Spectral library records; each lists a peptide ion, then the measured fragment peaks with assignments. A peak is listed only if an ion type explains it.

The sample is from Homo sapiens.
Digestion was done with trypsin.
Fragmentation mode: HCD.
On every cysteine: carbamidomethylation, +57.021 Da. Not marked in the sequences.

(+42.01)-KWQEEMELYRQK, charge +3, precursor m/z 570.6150
ion 102.055: 85 imm. E,
ion 104.052: 57 imm. M,
ion 129.102: 18 y(1)-H2O,
ion 136.076: 20 imm. Y,
ion 143.118: 21 a(1),
ion 147.113: 16 y(1),
ion 159.092: 29 imm. W,
ion 171.113: 25 b(1),
ion 258.108: 7 QE internal,
ion 261.092: 10 EM internal,
ion 297.672: 19 y(4)(2+),
ion 329.199: 10 a(2),
ion 357.191: 10 b(2),
ion 418.737: 11 y(6)(2+),
ion 431.274: 16 y(3),
ion 468.225: 13 b(3)-NH3,
ion 484.257: 16 y(7)(2+),
ion 485.254: 21 b(3),
ion 564.612: 12 prec-H2O(3+),
ion 564.940: 45 prec-NH3(3+),
ion 577.308: 12 y(4)-NH3,
ion 594.337: 100 y(4),
ion 597.269: 11 b(4)-NH3,
ion 613.300: 18 y(9)(2+),
ion 614.294: 26 b(4),
ion 668.324: 10 y(10)-H2O(2+),
ion 668.818: 28 y(10)-NH3(2+),
ion 677.324: 28 y(10)(2+),
ion 707.420: 81 y(5),
ion 726.309: 16 b(5)-NH3,
ion 743.338: 54 b(5),
ion 761.859: 13 y(11)-NH3(2+),
ion 770.363: 36 y(11)(2+),
ion 818.462: 15 y(6)-H2O,
ion 836.462: 80 y(6),
ion 856.370: 9 b(6)-H2O,
ion 857.357: 11 b(6)-NH3,
ion 874.384: 23 b(6),
ion 967.495: 30 y(7),
ion 1003.423: 24 b(7),
ion 1098.505: 7 b(8)-H2O,
ion 1116.516: 7 b(8),
ion 1225.590: 13 y(9),
ion 1226.596: 15 y(9) 13C
Conf.: 99%

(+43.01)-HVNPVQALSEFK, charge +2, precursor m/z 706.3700
ion 101.071: 11 imm. Q,
ion 110.072: 92 imm. H,
ion 120.081: 31 imm. F,
ion 129.102: 44 y(1)-H2O,
ion 130.086: 16 y(1)-NH3,
ion 147.113: 25 y(1),
ion 153.077: 67 a(1),
ion 169.134: 8 PV-CO internal,
ion 181.072: 100 b(1),
ion 197.129: 4 PV internal,
ion 212.103: 8 NP internal,
ion 214.118: 4 VN internal,
ion 217.082: 4 SE internal,
ion 252.145: 4 a(2),
ion 280.140: 40 b(2),
ion 294.181: 30 y(2),
ion 311.172: 5 VNP internal,
ion 325.187: 17 PVQ internal,
ion 351.176: 16 b(6)-NH3(2+),
ion 377.156: 48 b(3)-NH3,
ion 394.183: 12 b(3),
ion 396.225: 13 PVQA internal,
ion 405.213: 4 y(3)-H2O,
ion 509.308: 4 PVQAL internal,
ion 510.260: 28 y(4),
ion 623.342: 11 y(5),
ion 694.366: 11 y(6),
ion 697.866: 4 prec-NH3(2+),
ion 805.404: 5 y(7)-NH3,
ion 822.431: 10 y(7),
ion 1018.558: 31 y(9),
ion 1132.606: 24 y(10),
ion 1231.657: 10 y(11)
Conf.: 99%